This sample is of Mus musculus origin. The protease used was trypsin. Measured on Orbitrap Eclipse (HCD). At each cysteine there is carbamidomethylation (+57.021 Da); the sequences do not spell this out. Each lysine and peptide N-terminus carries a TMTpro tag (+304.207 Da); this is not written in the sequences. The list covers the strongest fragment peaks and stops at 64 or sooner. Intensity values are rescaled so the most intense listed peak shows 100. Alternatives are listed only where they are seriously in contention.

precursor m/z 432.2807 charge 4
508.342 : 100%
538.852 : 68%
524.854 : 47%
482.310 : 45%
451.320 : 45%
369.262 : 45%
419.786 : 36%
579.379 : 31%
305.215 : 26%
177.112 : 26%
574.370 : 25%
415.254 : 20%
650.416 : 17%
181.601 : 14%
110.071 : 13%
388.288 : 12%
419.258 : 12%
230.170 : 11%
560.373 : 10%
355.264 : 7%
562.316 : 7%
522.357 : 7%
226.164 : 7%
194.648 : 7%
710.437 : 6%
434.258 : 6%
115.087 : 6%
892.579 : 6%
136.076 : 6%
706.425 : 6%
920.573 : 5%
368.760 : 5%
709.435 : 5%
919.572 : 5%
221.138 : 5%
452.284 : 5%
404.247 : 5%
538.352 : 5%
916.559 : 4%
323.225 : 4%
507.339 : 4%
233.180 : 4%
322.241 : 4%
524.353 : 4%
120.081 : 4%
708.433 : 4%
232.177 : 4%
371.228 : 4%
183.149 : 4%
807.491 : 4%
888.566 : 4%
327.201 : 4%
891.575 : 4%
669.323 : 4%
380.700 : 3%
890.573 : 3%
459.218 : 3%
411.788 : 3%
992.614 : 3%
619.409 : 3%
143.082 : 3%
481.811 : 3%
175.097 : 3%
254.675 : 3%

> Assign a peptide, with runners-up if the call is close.
KEPLAAGK
Match probability: 95%

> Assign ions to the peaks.
ion	m/z
y2	508.342
b4^2	538.852
b3^2	482.310
y1	451.320
b1^2	369.262
y3	579.379
cleaved tag	305.215
b5^2	574.370
y4	650.416
y1^2	226.164
internal AA-CO	115.087
internal AA	143.082
y2^2	254.675

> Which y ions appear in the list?
y1, y2, y3 and y4.